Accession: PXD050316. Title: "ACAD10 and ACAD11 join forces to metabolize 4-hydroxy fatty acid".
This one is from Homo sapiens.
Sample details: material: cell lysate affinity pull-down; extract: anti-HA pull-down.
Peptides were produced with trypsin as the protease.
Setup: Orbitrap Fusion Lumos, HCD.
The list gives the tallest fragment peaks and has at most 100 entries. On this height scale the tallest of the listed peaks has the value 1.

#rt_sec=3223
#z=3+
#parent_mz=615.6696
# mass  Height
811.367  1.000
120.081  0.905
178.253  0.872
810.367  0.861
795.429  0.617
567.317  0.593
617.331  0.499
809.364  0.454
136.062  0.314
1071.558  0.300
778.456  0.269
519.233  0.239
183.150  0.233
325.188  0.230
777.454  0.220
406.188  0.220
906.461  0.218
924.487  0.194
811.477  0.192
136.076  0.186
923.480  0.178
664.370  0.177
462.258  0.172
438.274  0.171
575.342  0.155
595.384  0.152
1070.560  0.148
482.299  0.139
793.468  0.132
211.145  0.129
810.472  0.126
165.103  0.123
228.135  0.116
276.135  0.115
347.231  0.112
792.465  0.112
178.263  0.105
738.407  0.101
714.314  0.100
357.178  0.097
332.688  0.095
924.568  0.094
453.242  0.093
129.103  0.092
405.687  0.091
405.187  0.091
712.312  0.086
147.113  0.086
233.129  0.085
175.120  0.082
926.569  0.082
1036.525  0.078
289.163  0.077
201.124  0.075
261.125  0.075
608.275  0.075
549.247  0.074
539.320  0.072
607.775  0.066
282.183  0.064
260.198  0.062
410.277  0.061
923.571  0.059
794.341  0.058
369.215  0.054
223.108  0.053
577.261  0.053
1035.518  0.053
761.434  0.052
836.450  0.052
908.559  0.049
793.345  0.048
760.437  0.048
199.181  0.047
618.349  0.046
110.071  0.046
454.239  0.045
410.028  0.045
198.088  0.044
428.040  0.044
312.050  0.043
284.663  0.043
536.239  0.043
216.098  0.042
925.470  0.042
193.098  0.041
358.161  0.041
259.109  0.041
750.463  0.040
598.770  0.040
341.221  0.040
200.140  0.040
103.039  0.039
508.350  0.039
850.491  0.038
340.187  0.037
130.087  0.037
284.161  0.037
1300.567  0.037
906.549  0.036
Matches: {"SPALLLSQLLPYMENR": "99%"}
PTMs: none
Calculated monoisotopic mass: 1843.9866 Da
Error: +0.2 ppm
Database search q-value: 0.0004
Source protein: Dehydrogenase/reductase SDR family member 2, mitochondrial (DHRS2, Q13268)
Location: 148-163
Stretches of unproven order: S1-L4, S7-Q8, M13-E14
Assignments: 136.076 -> immonium Y, 175.120 -> y_1, 228.135 -> a_3, 289.163 -> y_2, 341.221 -> a_4, 369.215 -> b_4, 405.187 -> y_6^2, 405.687 -> y_6^2+i, 482.299 -> b_5, 549.247 -> y_4, 595.384 -> b_6, 712.312 -> y_5, 792.465 -> b_8-H2O, 809.364 -> y_6, 810.472 -> b_8